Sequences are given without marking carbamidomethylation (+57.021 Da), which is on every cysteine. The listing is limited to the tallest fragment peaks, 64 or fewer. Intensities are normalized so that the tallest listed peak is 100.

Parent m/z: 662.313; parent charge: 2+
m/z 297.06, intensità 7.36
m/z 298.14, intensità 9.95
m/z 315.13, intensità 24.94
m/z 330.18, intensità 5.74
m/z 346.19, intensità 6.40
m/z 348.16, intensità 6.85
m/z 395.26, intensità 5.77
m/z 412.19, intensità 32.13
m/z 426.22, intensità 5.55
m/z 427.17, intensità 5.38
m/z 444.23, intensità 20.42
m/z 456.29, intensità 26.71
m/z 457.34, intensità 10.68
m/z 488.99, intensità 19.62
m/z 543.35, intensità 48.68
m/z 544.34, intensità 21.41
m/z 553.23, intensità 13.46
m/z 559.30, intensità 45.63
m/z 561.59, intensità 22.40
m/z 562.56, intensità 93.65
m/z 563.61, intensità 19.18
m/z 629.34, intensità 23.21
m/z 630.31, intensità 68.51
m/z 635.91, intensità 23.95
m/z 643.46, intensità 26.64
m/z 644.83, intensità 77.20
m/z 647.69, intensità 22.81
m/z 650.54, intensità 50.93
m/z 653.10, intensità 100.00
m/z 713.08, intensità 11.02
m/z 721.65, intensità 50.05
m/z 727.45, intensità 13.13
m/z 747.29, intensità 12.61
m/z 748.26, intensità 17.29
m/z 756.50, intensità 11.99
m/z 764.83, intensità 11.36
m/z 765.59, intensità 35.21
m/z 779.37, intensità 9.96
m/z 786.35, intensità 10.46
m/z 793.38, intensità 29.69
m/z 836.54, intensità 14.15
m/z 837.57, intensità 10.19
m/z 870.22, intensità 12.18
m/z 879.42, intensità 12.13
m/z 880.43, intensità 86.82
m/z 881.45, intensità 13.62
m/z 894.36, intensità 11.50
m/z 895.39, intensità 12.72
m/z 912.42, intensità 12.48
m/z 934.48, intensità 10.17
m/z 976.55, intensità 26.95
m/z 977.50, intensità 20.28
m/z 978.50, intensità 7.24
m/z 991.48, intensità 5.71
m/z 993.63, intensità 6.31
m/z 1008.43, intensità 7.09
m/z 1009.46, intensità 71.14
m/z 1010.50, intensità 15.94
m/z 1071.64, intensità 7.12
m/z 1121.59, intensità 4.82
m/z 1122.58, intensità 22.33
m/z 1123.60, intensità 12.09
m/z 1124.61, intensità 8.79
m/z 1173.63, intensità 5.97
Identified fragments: {"b3-H2O": 297.06, "y2 or b3-NH3": 298.14, "b3": 315.13, "y3-NH3": 395.26, "y3": 412.19, "b4-H2O": 426.22, "b4": 444.23, "y4": 559.30, "y5": 630.31, "p-H2O 2+": 653.10, "b7-H2O": 747.29, "b7-NH3": 748.26, "y6": 793.38, "y7": 880.43, "y7 isotope": 881.45, "b8-H2O": 894.36, "b8-NH3": 895.39, "b8": 912.42, "y8-H2O": 991.48, "b9-H2O": 1008.43, "y8": 1009.46, "y8 isotope": 1010.50, "y9": 1122.58, "y9 isotope": 1123.60, "b10": 1173.63}
Matches:
- NSLESYAFNM[Oxidation]K[Label:2H(4)] - 99%
Modifications: oxidation on M10 and a SILAC label on K11
Formula: C57H82[2H]4N14O20S
Monoisotopic mass: 1322.6115 Da
Intensity explained: 45%
Protein match: Heat shock cognate 71 kDa protein (HSPA8, P11142)
Observed mass: 1322.611 Da
Stretches of unproven order: N1-S2, N9-M10

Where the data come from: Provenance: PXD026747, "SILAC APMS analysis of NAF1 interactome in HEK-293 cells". In terms of species, the sample is from Homo sapiens. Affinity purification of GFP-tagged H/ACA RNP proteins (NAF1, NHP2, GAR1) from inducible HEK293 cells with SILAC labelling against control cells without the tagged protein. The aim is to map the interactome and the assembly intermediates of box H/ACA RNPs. The digestion used trypsin. What were the spectra measured on? LTQ Orbitrap Elite. Fragment masses are of low resolution, good to about 0.5 m/z.